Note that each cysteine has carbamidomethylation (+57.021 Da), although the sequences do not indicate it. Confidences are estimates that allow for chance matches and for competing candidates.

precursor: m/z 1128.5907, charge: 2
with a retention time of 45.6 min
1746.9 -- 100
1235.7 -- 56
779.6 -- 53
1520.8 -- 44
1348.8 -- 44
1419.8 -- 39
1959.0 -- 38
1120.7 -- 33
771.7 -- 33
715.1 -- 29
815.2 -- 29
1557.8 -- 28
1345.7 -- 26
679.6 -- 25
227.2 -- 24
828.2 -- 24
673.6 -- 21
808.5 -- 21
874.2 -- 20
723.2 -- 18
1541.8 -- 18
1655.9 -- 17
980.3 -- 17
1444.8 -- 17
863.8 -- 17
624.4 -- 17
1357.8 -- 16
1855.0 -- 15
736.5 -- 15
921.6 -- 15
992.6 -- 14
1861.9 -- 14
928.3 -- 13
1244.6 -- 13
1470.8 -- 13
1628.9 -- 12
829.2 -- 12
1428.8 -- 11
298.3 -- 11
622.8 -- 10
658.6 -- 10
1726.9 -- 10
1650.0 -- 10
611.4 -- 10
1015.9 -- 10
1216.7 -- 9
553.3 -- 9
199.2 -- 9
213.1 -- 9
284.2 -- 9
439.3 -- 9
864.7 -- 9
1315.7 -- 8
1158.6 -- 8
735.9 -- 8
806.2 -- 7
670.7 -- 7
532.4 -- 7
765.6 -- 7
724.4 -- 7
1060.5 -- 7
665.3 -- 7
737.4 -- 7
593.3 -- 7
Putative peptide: LLAPDPETAIDQALALAEVIGGG with a sodium ion in place of a proton (+21.982 Da) (unlocalised)
Est. probability: 90%
Alternative assignments: none
Neutral mass: 2255.167 Da
Peak annotations: {"199.2": "a2", "227.2": "b2", "298.3": "b3", "553.3": "y6", "624.4": "y7", "736.5": "b7", "737.4": "y8", "808.5": "y9", "921.6": "y10", "992.6": "y11", "1120.7": "y12", "1235.7": "y13", "1348.8": "y14", "1419.8": "y15", "1520.8": "y16", "1650.0": "y17", "1746.9": "y18", "1855.0": "b18", "1861.9": "y19", "1959.0": "y20"}

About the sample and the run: Sample conditions: run type: fraction series; organism: Candidatus Nanohaloarchaeum antarcticus with Halorubrum lacusprofundi (enrichment co-culture); material: cells (whole cell protein extract); extract: SDS-PAGE gel slice, in-gel trypsin digest; fraction: gel slice 52-95 kDa. Cleaved with trypsin. The peptides were measured on Orbitrap Fusion Lumos. The fragment scans are low resolution (about ±0.5 m/z).